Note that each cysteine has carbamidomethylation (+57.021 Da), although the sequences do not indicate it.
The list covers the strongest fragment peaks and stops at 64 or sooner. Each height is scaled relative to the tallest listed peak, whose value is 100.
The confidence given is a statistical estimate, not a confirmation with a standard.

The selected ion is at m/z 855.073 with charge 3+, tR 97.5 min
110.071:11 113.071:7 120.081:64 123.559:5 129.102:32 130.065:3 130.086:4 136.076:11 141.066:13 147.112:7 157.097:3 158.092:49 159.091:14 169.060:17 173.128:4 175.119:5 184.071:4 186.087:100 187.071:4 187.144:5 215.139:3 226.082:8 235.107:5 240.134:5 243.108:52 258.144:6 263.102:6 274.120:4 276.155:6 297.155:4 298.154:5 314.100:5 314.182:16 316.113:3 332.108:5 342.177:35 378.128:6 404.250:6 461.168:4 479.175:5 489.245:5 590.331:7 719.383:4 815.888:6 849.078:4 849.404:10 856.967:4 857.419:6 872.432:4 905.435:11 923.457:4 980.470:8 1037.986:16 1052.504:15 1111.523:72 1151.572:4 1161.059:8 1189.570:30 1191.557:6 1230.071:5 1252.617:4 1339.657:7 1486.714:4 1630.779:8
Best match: NAGVFDDTLGSFSTVFGEEWKEK - 99%
Bond coverage: 17 of 22
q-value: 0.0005
Protein: AT-rich interactive domain-containing protein 2 (ARID2, Q68CP9)
Residues: 206-228
Neutral mass: 2562.197 Da
Interpreted peaks: imm(F) 120.081 | y1-H2O 129.102 | y1-NH3 130.086 | y1 147.112 | int. GV 157.097 | a2 158.092 | imm(W) 159.091 | b2-NH3 169.060 | b2 186.087 | int. GE 187.071 | int. TL-CO 187.144 | int. TL 215.139 | b3-NH3 226.082 | int. SF 235.107 | b3 243.108 | y2-H2O 258.144 | int. FD 263.102 | y2 276.155 | int. DDT-H2O 314.100 | a4 314.182 | int. GEE 316.113 | int. DDT 332.108 | b4 342.177 | int. FDD 378.128 | y3 404.250 | int. FDDT 479.175 | b5 489.245 | y4 590.331 | y14(2+) 815.888 | parent-NH3(3+) 849.404 | y15(2+) 872.432 | y7 905.435 | y17(2+) 980.470 | y18(2+) 1037.986 | y8 1052.504 | y19(2+) 1111.523 | y9 1151.572 | y20(2+) 1161.059 | y21(2+) 1189.570 | y10 1252.617 | y11 1339.657 | y12 1486.714 | y14 1630.779

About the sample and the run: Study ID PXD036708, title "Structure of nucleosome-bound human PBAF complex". The sample material stems from Homo sapiens. Experimental condition: strain: Expi293F; material: purified recombinant PBAF complex bound to acetylated nucleosome; treatment: DSS cross-linking with ADP-BeF3. The protease used was trypsin. Instrument used: Q Exactive. Fragmentation used: HCD.